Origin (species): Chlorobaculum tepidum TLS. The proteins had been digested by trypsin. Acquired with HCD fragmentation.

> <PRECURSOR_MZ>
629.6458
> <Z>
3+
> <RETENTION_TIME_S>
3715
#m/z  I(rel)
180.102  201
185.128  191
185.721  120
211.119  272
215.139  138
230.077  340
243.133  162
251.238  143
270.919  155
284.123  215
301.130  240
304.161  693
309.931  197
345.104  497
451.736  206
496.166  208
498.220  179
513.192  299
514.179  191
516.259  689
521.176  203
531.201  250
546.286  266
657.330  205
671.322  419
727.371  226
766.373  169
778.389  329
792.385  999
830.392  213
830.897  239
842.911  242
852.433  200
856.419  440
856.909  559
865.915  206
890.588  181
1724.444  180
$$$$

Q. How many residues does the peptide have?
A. The peptide is 15 residues long.

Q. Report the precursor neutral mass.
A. The calculation (m/z − 1.00728) × 3 returns 1885.916 Da.

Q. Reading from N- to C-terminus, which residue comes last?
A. Arginine, written R.

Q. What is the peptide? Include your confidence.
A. AREIQEEERAELEER
ID confidence: firm

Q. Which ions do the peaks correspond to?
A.
m/z 211.119: b2-NH3
m/z 215.139: EI-CO internal
m/z 243.133: EI internal
m/z 304.161: y2
m/z 451.736: y7²⁺
m/z 516.259: y8²⁺
m/z 546.286: y4
m/z 671.322: b11²⁺
m/z 727.371: b6
m/z 792.385: b13²⁺
m/z 830.392: y13²⁺
m/z 830.897: y13²⁺ iso1
m/z 856.419: b7
m/z 856.909: b14²⁺

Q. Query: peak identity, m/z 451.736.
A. m/z 451.736 corresponds to y7²⁺, i.e. the last 7 residues (RAELEER), charge 2+.

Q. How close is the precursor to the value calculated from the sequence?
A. Calculation gives m/z 629.6449, hence an error of +1.4 ppm.

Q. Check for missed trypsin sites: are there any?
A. Yes: after R2 and R9 (2 in all).

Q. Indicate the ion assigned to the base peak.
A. The signal at m/z 792.385 is annotated b13²⁺: the first 13 residues (AREIQEEERAELE), charge 2+.